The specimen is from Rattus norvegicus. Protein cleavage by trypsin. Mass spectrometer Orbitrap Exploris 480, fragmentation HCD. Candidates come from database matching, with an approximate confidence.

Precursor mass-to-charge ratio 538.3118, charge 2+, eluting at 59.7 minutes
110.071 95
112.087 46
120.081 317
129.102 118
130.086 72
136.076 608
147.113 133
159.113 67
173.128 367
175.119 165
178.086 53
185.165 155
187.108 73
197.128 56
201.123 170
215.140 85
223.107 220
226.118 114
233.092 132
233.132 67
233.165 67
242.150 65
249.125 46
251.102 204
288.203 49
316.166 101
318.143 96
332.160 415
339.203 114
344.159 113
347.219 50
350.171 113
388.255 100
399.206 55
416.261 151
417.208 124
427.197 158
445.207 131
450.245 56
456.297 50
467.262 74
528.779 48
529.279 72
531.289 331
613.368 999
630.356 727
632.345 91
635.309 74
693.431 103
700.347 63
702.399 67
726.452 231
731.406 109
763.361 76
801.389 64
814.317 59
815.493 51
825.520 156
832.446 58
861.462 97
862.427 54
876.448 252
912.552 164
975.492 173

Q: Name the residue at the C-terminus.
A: Lysine (K).

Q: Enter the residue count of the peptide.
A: Residue count: 9.

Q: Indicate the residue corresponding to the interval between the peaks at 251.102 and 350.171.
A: Subtraction gives 99.069, which matches the residue mass of valine (V) (99.068).

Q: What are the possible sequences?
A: YSVIPQIQK (99%)

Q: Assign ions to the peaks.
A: 613.368 y5 | 136.076 imm. Y | 332.160 b3-18 | 726.452 y6 | 223.107 a2 | 251.102 b2 | 912.552 y8 | 825.520 y7 | 147.113 y1 | 233.092 b2-18 | 129.102 y1-18 | 339.203 int. IPQ | 350.171 b3 | 388.255 y3 | 467.262 int. PQIQ | 130.086 y1-17

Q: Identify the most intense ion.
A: At m/z 613.368: y5, corresponding to the last 5 residues (PQIQK), charge 1+.